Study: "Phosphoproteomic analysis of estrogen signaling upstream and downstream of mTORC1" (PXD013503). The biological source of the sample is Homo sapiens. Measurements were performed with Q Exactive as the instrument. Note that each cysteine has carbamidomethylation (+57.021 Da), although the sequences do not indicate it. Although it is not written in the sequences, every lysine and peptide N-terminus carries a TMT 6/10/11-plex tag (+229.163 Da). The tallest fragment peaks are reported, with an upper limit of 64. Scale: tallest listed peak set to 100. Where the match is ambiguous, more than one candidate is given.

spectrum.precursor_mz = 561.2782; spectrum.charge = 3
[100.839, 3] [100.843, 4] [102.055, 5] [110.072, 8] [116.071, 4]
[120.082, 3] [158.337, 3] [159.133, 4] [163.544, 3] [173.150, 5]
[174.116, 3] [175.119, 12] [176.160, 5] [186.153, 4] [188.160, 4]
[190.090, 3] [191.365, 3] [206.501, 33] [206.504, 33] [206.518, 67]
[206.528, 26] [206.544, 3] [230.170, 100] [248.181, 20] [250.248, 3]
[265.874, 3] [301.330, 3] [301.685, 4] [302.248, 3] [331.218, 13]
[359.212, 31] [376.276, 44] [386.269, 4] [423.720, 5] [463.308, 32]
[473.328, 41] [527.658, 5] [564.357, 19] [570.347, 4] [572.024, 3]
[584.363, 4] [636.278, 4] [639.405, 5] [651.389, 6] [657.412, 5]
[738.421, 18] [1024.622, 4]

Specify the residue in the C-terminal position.
Lysine, K.

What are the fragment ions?
- y1, 376.276
- y2, 463.308
- y3, 564.357
- y4, 651.389
- y5, 738.421
- b1, 386.269
- b3-H3PO4++, 301.685
- b5-H3PO4++, 423.720
- imm. E, 102.055
- imm. F, 120.082
- cleaved tag, 230.170

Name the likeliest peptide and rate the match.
{"RFS[+79.9663]EDSSTSK": 0.99}

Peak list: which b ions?
b1.

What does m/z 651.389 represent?
At m/z 651.389 the ion is y4, which denotes the last 4 residues (STSK), charge 1+.